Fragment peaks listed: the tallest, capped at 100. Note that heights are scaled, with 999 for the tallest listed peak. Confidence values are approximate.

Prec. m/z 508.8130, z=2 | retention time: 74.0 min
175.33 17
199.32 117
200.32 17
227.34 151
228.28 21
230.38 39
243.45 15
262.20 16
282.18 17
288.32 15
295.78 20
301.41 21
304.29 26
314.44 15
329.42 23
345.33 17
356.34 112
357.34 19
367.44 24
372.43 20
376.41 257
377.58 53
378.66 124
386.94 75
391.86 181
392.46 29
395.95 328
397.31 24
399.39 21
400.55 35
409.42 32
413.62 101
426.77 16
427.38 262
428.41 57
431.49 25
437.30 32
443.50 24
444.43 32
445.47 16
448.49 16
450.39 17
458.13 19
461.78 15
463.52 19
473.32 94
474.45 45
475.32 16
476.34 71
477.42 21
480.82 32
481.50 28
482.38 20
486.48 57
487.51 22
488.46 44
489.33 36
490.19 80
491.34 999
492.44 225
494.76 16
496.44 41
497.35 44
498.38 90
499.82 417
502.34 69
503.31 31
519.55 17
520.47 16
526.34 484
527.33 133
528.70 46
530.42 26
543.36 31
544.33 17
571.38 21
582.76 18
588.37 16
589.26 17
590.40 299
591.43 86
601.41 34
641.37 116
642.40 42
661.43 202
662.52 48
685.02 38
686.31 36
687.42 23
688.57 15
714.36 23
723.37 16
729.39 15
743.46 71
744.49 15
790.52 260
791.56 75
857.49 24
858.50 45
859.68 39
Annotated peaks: 376.41: y1, 491.34: y2, 590.40: y3, 661.43: y4, 790.52: y5, 395.95: y5^2+, 227.34: b2, 356.34: b3, 427.38: b4, 526.34: b5, 641.37: b6, 473.32: y2-H2O, 199.32: a2, 498.38: a5, 499.82: precursor-H2O^2+, 357.34: b3 isotope, 377.58: y1 isotope, 428.41: b4 isotope, 492.44: y2 isotope, 527.33: b5 isotope, 591.43: y3 isotope, 642.40: b6 isotope, 662.52: y4 isotope, 791.56: y5 isotope
Matches:
* LIEAVDK(+229.16), probability 0.95
Modifications: a TMT 6/10/11-plex tag on K7
Elemental formula: C43[13C]4H82N9[15N]O14
Calculated monoisotopic mass: 1015.6117 Da
Mass error: -0.2 ppm
Intensity explained: 67%
Bonds covered: 5 of 6
Protein match: Adhesion G protein-coupled receptor E5 (Adgre5, Q9Z0M6)
Measured neutral mass: 1015.611 Da

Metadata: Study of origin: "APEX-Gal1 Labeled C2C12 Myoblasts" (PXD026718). The origin of the sample is Mus musculus. Recorded for this sample: strain: C2C12; material: myoblast cells; treatment: APEX-galectin-1 proximity labeling; extract: streptavidin enrichment of biotinylated proteins. For digestion, trypsin was used. These are CID spectra acquired on Orbitrap Fusion. MS2 resolution: low (0.5 m/z tolerance).